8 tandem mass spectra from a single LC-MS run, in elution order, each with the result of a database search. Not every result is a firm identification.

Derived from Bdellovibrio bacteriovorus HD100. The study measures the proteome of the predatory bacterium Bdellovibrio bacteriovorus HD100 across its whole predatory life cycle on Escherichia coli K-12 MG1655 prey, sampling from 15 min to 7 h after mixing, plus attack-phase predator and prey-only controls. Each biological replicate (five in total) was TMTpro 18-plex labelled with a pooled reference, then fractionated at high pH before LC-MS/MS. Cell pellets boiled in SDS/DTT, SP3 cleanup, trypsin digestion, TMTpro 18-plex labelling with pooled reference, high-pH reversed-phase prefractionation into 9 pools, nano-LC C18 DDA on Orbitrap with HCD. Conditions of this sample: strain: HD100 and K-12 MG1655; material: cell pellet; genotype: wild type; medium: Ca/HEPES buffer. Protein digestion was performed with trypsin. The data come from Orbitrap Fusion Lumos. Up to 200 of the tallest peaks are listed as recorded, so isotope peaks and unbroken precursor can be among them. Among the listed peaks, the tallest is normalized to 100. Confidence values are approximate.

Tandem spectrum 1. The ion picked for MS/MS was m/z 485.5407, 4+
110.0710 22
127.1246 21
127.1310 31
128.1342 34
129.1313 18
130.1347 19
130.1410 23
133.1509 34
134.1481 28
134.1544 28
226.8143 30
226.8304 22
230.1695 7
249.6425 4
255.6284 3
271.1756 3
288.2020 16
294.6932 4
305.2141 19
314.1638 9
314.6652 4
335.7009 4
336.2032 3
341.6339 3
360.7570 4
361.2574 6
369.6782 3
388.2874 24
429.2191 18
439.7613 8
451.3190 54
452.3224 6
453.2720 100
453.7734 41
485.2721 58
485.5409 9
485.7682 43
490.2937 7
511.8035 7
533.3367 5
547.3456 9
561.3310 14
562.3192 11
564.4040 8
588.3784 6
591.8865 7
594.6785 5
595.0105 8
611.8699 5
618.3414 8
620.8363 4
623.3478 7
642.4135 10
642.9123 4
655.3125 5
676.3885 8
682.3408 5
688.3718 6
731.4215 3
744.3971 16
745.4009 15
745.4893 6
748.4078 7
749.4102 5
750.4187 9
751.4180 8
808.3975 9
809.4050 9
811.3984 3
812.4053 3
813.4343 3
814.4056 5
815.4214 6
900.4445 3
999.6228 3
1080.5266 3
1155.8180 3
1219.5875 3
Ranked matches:
- [+304.2071]-QEVK[+304.2071]EEHK[+304.2071] - 75%
Identified fragments: 110.0710 immonium H, 127.1246 reporter, 127.1310 reporter, 128.1342 reporter, 129.1313 reporter, 130.1347 reporter, 130.1410 reporter, 133.1509 reporter, 134.1481 reporter, 134.1544 reporter, 294.6932 y2 2+, 305.2141 tag ion, 451.3190 y1, 452.3224 y1 isotope, 485.5409 parent 4+, 547.3456 b4 2+, 562.3192 b2, 588.3784 y2, 611.8699 b5 2+, 676.3885 b6 2+

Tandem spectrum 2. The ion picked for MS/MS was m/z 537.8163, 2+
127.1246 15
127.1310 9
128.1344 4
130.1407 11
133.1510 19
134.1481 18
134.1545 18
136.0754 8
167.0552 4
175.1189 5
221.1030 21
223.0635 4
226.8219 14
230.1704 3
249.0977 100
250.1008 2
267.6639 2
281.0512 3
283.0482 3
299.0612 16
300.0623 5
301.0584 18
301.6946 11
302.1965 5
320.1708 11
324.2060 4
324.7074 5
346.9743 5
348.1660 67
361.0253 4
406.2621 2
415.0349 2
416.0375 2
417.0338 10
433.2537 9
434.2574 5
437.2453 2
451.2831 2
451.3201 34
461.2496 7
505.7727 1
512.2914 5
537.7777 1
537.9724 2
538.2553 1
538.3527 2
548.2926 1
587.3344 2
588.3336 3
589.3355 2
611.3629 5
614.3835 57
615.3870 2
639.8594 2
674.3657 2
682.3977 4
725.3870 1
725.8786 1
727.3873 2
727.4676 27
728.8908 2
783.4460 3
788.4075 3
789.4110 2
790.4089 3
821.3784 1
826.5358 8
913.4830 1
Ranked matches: no peptide assigned

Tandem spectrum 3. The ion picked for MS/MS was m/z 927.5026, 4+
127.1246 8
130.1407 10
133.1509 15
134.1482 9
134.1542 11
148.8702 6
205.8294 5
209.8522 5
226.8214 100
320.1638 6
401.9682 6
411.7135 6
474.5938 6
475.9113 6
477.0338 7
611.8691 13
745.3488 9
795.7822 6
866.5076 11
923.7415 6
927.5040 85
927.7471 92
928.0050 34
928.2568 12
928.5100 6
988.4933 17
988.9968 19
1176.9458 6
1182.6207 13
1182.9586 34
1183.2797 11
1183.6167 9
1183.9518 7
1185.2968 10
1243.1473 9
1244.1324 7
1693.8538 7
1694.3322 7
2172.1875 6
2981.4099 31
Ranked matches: no confident match

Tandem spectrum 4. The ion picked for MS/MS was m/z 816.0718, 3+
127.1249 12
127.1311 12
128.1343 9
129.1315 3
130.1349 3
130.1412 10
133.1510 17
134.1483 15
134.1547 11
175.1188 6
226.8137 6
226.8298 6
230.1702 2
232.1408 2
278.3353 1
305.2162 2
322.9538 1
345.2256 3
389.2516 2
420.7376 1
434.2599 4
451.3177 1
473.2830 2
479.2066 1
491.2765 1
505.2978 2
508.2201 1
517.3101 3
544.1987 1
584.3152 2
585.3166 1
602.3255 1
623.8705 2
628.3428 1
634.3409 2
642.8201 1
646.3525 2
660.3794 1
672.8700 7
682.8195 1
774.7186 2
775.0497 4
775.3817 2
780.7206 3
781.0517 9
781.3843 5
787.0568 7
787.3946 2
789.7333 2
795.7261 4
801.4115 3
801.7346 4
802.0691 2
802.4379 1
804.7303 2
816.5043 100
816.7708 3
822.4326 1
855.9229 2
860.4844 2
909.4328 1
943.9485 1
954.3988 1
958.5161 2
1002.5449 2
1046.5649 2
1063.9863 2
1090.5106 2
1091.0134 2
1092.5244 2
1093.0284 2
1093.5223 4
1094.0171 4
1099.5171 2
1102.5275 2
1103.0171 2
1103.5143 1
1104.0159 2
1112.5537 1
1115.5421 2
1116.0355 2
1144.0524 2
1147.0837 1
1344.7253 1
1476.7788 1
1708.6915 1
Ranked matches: unidentified

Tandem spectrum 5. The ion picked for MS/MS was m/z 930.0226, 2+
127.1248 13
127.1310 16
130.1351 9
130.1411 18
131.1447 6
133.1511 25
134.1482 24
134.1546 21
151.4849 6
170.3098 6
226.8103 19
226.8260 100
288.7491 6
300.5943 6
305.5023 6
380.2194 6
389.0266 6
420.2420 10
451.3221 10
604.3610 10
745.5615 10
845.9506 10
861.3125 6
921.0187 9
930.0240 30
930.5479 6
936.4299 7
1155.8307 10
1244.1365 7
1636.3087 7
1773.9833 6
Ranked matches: no peptide assigned

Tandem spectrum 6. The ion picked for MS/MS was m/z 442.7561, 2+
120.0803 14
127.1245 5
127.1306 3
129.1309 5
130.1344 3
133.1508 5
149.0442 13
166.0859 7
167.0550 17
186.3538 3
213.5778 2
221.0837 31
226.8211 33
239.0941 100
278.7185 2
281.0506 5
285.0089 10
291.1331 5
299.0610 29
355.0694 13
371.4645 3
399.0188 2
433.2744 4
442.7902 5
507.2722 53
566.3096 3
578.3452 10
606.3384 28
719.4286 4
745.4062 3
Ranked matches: unassigned

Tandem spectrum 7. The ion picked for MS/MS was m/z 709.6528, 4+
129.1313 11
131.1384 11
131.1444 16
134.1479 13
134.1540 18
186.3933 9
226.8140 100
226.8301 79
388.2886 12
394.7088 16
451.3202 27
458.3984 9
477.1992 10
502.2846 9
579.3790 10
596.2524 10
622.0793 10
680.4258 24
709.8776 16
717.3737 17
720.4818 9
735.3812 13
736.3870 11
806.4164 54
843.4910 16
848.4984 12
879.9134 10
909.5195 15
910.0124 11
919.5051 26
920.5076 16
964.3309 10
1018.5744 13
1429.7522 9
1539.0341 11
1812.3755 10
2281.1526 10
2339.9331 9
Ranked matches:
- [+304.2071]-EEATALVNEADK[+304.2071]LYTQK[+304.2071] - 99%
Chemical formula: C107[13C]21H210N24[15N]6O40; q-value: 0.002; Taxon: Bdellovibrio bacteriovorus; Residues the ladder does not order: E1-T4, N8-L13
Identified fragments: 129.1313 reporter, 131.1384 reporter, 131.1444 reporter, 134.1479 reporter, 134.1540 reporter, 451.3202 y1, 579.3790 y2, 680.4258 y3, 717.3737 b4-H2O, 735.3812 b4, 736.3870 b4 isotope, 806.4164 b5, 843.4910 y4, 909.5195 y10 2+, 919.5051 b6, 920.5076 b6 isotope, 1018.5744 b7

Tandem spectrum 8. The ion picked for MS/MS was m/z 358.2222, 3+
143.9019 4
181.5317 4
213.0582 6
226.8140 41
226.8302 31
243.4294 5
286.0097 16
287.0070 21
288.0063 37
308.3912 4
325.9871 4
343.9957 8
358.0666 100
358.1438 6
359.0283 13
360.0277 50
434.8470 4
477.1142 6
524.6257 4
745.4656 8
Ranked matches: no confident match